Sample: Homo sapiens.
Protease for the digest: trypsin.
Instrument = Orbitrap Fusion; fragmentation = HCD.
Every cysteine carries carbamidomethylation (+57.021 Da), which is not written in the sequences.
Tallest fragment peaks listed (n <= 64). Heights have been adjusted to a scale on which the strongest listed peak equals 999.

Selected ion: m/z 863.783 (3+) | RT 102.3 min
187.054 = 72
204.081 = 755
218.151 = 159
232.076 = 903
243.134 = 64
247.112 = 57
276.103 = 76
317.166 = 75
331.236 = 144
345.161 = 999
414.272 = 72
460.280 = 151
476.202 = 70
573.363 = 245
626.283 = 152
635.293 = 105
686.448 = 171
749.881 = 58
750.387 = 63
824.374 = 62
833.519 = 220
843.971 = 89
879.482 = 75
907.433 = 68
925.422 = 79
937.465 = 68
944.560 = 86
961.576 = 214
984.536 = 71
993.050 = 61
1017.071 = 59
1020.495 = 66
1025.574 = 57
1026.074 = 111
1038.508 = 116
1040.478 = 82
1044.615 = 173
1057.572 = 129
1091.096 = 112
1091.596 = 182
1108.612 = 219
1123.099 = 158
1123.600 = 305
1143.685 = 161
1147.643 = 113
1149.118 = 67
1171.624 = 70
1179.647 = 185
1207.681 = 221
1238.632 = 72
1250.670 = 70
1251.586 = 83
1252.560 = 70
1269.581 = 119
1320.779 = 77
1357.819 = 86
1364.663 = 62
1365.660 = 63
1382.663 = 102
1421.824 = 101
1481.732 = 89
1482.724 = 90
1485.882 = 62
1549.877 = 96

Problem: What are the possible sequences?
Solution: CALMEQVAHQTIVM(ox)QFILELAK, probability 0.99

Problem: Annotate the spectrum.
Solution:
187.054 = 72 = unassigned
204.081 = 755 = a2
218.151 = 159 = y2
232.076 = 903 = b2
243.134 = 64 = int LE
247.112 = 57 = int VM(ox)
276.103 = 76 = int M(ox)Q
317.166 = 75 = a3
331.236 = 144 = y3
345.161 = 999 = b3
414.272 = 72 = unassigned
460.280 = 151 = y4
476.202 = 70 = b4
573.363 = 245 = y5
626.283 = 152 = b11-18^2+
635.293 = 105 = b11^2+
686.448 = 171 = y6
749.881 = 58 = unassigned
750.387 = 63 = unassigned
824.374 = 62 = unassigned
833.519 = 220 = y7
843.971 = 89 = y14^2+
879.482 = 75 = y15^2+
907.433 = 68 = unassigned
925.422 = 79 = unassigned
937.465 = 68 = unassigned
944.560 = 86 = y8-17
961.576 = 214 = y8
984.536 = 71 = y17-17^2+
993.050 = 61 = y17^2+
1017.071 = 59 = unassigned
1020.495 = 66 = unassigned
1025.574 = 57 = y18-64^2+
1026.074 = 111 = y18-64^2+ isotope
1038.508 = 116 = unassigned
1040.478 = 82 = b9
1044.615 = 173 = y9-64
1057.572 = 129 = y18^2+
1091.096 = 112 = y19-64^2+
1091.596 = 182 = y9-17
1108.612 = 219 = y9
1123.099 = 158 = y19^2+
1123.600 = 305 = y19^2+ isotope
1143.685 = 161 = y10-64
1147.643 = 113 = y20-64^2+
1149.118 = 67 = unassigned
1171.624 = 70 = unassigned
1179.647 = 185 = y20^2+
1207.681 = 221 = y10
1238.632 = 72 = unassigned
1250.670 = 70 = unassigned
1251.586 = 83 = unassigned
1252.560 = 70 = b11-17
1269.581 = 119 = b11
1320.779 = 77 = y11
1357.819 = 86 = y12-64
1364.663 = 62 = b12-18
1365.660 = 63 = b12-18 isotope
1382.663 = 102 = b12
1421.824 = 101 = y12
1481.732 = 89 = b13
1482.724 = 90 = b13 isotope
1485.882 = 62 = y13-64
1549.877 = 96 = y13

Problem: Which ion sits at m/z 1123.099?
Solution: That's y19^2+ at m/z 1123.099, in other words the last 19 residues (MEQVAHQTIVMQFILELAK), charge 2+.